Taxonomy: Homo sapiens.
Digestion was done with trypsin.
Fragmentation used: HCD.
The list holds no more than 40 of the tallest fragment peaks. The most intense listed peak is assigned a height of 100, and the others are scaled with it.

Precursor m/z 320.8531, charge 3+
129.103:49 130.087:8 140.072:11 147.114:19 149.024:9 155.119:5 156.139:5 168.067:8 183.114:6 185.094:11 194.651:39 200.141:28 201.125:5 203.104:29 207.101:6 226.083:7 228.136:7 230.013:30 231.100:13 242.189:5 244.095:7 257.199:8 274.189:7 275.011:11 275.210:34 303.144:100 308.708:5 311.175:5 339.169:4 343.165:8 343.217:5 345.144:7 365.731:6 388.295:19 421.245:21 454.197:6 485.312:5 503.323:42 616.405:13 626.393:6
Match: TENIDIKK [confident]
Monoisotopic mass: 959.5288 Da | From protein: Geranylgeranyl pyrophosphate synthase (GGPS1, O95749) | Position in protein: 238-245 | Organism: Homo sapiens | Measured neutral mass: 959.537 Da | Residues the ladder does not order: T1-E2
Ion assignments: 129.103 y1-18; 130.087 y1-17; 147.114 y1; 194.651 y3^2; 200.141 int(NI-28); 203.104 a2; 226.083 int(EN-18); 228.136 int(NI); 231.100 b2; 242.189 int(IK); 244.095 int(EN); 257.199 y2-18; 275.210 y2; 308.708 y5^2; 343.165 int(NID); 345.144 b3; 365.731 y6^2; 388.295 y3; 421.245 y7-18^2; 485.312 y4-18; 503.323 y4; 616.405 y5